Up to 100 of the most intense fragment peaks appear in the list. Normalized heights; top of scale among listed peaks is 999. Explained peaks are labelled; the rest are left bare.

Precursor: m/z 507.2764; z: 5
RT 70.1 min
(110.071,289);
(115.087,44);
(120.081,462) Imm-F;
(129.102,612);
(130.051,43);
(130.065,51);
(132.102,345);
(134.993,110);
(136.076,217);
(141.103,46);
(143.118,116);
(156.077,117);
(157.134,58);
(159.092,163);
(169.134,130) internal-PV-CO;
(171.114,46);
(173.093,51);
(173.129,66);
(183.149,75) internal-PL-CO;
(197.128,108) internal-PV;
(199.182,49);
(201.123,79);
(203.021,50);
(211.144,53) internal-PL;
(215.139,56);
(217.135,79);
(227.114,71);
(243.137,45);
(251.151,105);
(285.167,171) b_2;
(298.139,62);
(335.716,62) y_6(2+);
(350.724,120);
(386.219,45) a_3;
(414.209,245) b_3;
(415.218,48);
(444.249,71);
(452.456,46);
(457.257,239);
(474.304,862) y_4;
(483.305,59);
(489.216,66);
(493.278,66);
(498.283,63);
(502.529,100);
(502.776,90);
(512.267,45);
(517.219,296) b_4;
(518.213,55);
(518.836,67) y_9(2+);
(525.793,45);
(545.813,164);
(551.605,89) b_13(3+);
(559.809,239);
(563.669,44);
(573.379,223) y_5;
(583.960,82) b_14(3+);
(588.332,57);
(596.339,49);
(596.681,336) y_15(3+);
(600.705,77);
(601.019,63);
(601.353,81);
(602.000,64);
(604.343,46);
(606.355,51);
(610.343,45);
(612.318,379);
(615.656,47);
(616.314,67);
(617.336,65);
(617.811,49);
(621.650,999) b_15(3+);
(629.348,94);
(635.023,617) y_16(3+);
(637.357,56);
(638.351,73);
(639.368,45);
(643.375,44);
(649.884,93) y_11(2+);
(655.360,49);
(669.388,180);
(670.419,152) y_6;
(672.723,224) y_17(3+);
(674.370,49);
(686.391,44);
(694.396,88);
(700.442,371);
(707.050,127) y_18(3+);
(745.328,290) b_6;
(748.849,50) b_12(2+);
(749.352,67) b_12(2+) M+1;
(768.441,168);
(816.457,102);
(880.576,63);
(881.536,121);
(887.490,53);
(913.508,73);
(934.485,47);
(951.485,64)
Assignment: RQECLDSRFVFDRPLPVSRLV 0.99
PTMs: none | Protein match: Proteasome subunit alpha type-1 (PSMA1, P25786) | Organism: Homo sapiens | Observed mass: 2531.346 Da | Residues whose order the peaks leave open: R1-Q2, S7-V10, F11-D12, S18-V21

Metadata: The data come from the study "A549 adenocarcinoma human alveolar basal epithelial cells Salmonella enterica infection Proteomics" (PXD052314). The study covers Escherichia coli and Homo sapiens. Sample details: strain: A549; material: cells. Note that the peptides were measured with no protease digestion. Peptides were fragmented with HCD and the spectra were recorded on Orbitrap Exploris 480.